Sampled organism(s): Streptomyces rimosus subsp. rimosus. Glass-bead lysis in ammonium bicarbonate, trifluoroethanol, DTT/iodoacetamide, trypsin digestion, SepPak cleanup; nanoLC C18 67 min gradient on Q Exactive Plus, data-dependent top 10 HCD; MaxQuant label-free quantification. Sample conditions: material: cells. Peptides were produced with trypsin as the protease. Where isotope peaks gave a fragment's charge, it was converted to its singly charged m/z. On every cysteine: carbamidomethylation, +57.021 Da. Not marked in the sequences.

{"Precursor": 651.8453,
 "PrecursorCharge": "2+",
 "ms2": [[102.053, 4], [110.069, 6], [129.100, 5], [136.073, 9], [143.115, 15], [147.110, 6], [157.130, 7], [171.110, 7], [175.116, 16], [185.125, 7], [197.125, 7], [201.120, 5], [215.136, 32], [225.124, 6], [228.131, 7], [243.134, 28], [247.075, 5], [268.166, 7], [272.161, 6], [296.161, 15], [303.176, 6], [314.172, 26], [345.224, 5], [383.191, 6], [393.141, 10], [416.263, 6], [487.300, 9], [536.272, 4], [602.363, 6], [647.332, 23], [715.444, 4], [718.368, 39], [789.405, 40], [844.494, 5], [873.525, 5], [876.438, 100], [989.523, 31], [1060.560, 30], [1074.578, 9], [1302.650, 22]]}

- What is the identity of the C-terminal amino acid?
  R (arginine).

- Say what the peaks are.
  876.438 y9
789.405 y8
718.368 y7
989.523 y10
1060.560 y11
243.134 b2
314.172 b3
647.332 y6
296.161 b3-H2O
487.300 y5
225.124 b2-H2O
416.263 y4
272.161 internal ALS
345.224 y3
102.053 a1

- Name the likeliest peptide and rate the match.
  ELALSAACAAAVR
Confidence in the match: 0.99

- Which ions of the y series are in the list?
  y3, y4, y5, y6, y7, y8, y9, y10 and y11.

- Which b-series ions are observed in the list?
  b2 and b3.